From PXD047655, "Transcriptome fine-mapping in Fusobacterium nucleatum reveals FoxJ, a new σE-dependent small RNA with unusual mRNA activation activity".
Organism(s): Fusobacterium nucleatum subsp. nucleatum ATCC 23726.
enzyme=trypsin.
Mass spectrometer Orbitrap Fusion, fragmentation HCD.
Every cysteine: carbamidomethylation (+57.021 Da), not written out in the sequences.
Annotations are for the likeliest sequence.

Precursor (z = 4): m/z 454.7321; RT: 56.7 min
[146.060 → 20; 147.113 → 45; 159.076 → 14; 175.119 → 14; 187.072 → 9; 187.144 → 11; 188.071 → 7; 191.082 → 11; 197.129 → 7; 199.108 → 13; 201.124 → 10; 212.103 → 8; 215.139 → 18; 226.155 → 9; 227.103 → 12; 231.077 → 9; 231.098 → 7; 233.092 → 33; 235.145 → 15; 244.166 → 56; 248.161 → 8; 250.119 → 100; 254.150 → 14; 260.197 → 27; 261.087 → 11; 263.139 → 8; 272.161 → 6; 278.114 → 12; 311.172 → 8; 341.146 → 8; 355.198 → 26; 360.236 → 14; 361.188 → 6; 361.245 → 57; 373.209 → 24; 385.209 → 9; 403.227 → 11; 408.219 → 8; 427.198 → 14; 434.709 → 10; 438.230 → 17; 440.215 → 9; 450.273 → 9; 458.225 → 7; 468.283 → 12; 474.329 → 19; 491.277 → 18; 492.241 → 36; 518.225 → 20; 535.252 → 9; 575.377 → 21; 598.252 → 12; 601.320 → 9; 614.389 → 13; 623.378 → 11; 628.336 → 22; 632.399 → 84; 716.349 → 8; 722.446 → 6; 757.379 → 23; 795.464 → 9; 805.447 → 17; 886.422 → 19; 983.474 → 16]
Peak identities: 175.119 = y_1; 311.172 = b_4-H2O; 360.236 = y_3; 434.709 = y_7-H2O^2; 440.215 = b_5-H2O; 458.225 = b_5; 491.277 = y_4; 492.241 = y_8^2; 628.336 = y_5; 757.379 = y_6; 886.422 = y_7; 983.474 = y_8
ID: VGATEIVYPEEHMGKR
Est. probability: 0.99
Mods: none | Elemental formula: C79H126N22O25S | Theoretical neutral mass: 1814.8985 Da | Bond coverage: 8 of 15 | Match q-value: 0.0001 | Protein match: TrkA N-terminal domain protein (ktrA, D5RFL6) | Residues the ladder does not order: V1-E5, I6-Y8, G14-K15
Probable second peptide in the scan: NYGTITLK (2+), giving 147.113 = y_1; 260.197 = y_2; 278.114 = b_2; 361.245 = y_3; 474.329 = y_4; 575.377 = y_5; 632.399 = y_6; 795.464 = y_7